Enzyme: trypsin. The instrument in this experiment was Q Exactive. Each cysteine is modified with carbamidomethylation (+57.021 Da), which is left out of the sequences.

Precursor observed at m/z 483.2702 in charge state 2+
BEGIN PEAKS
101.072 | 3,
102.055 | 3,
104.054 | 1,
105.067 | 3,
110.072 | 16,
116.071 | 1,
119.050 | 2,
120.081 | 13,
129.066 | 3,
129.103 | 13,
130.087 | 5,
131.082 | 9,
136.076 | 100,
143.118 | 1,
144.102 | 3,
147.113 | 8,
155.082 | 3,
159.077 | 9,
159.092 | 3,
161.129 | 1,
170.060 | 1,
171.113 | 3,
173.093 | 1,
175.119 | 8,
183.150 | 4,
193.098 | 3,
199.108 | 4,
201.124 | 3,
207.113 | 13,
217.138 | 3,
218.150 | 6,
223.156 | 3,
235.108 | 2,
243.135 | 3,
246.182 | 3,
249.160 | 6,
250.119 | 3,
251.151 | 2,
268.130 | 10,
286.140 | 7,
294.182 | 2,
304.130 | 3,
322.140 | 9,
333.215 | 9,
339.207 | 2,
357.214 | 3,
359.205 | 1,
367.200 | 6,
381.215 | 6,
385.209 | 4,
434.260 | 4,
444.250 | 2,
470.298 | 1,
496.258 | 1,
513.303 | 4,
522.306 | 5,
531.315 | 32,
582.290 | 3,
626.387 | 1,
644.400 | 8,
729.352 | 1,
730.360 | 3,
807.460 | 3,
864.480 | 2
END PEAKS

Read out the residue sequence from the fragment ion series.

Precursor m/z = 483.2702, charge = 2+, neutral mass = 964.526 Da.

y series, read from the C-terminus, beginning at water plus a proton (19.018):
y1 147.113: +128.095 = K
y2 246.182: +99.069 = V
y3 333.215: +87.033 = S
y4 434.260: +101.045 = T
y5 531.315: +97.055 = P
y6 644.400: +113.085 = L/I
y7 807.460: +163.060 = Y
y8 864.480: +57.020 = G
Remainder from the last y ion to MH+: 101.05 = T

We read the b series from the N-terminus, starting from a proton (1.007):
b2 159.077: +158.070 = a gap that may be A + S, or G + T (this step gives no order)
b3 322.140: +163.063 = Y

The matching sequence is TGYLPTSVK, which has a calculated mass of 964.523 Da. The mass differences alone cannot distinguish L from I.

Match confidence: 0.99
Matched peaks: 129.103 y(1)-H2O | 130.087 y(1)-NH3 | 131.082 a(2) | 136.076 Y immonium | 147.113 y(1) | 159.077 b(2) | 171.113 PT-CO internal | 199.108 PT internal | 246.182 y(2) | 268.130 PTS-H2O internal | 286.140 PTS internal | 304.130 b(3)-H2O | 322.140 b(3) | 333.215 y(3) | 385.209 PTSV internal | 434.260 y(4) | 513.303 y(5)-H2O | 531.315 y(5) | 626.387 y(6)-H2O | 644.400 y(6) | 807.460 y(7) | 864.480 y(8)